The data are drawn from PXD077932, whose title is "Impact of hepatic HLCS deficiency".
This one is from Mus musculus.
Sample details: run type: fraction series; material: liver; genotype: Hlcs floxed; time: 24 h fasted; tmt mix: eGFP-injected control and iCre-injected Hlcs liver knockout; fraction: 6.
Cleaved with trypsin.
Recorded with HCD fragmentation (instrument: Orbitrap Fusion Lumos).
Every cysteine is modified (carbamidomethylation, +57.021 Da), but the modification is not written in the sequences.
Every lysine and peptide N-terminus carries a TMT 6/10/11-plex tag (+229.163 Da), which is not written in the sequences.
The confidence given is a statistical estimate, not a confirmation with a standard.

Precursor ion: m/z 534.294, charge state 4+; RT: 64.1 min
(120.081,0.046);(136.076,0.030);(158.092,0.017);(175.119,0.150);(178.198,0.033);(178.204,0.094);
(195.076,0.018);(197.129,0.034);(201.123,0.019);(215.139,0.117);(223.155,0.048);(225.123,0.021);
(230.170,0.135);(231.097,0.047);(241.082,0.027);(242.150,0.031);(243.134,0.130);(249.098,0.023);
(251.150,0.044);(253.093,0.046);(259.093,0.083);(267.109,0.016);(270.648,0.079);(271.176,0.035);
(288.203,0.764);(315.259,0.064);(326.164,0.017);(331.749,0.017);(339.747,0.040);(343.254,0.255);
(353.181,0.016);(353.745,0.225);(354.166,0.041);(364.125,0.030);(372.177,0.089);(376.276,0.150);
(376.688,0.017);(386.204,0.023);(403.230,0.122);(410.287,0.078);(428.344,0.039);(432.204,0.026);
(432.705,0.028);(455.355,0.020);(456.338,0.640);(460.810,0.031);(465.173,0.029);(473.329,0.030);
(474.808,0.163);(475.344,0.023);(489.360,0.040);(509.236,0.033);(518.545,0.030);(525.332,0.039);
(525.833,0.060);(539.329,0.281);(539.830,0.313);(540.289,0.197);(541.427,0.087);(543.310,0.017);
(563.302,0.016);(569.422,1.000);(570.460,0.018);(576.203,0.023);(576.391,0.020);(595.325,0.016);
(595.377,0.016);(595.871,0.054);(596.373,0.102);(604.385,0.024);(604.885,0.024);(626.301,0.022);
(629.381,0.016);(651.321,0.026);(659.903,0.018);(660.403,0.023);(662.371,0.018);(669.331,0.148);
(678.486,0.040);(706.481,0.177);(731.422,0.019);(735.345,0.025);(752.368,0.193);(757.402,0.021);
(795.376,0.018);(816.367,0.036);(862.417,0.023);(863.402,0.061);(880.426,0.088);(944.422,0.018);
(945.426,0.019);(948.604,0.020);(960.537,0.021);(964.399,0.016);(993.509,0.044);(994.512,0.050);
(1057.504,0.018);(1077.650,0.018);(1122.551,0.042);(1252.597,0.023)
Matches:
  LLLHLEELQM[Oxidation]EHDIR [very high]
Formula: C91[13C]4H157N24[15N]O28S
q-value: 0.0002
Neutral mass: 2133.147 Da
Residues the ladder does not order: none
Identified fragments: 158.092 = y1-NH3; 175.119 = y1; 215.139 = LE-CO internal; 223.155 = LH-CO internal; 225.123 = LE-H2O internal; 230.170 = whole tag; 231.097 = EE-CO internal; 241.082 = EE-H2O internal; 242.150 = LQ internal; 243.134 = LE internal; 249.098 = EH-H2O internal; 251.150 = LH internal; 253.093 = HD internal; 259.093 = EE internal; 267.109 = EH internal; 270.648 = y4²⁺; 271.176 = y2-NH3; 288.203 = y2; 315.259 = a1; 326.164 = y5-H2O²⁺; 343.254 = b1; 353.745 = b4²⁺; 354.166 = LEE-H2O internal; 372.177 = LEE internal; 386.204 = y3-NH3; 403.230 = y3; 410.287 = b5²⁺; 428.344 = a2; 456.338 = b2; 474.808 = b6²⁺; 509.236 = HLEE internal; 539.329 = b7²⁺; 539.830 = b7²⁺ isotope; 540.289 = y4; 541.427 = a3; 569.422 = b3; 595.871 = b8²⁺; 651.321 = y5-H2O; 659.903 = b9²⁺; 660.403 = b9²⁺ isotope; 669.331 = y5; 678.486 = a4; 706.481 = b4; 752.368 = y6-CH4SO; 816.367 = y6; 880.426 = y7-CH4SO; 944.422 = y7; 945.426 = y7 isotope; 948.604 = b6; 993.509 = y8-CH4SO; 994.512 = y8-CH4SO isotope; 1057.504 = y8; 1077.650 = b7; 1122.551 = y9-CH4SO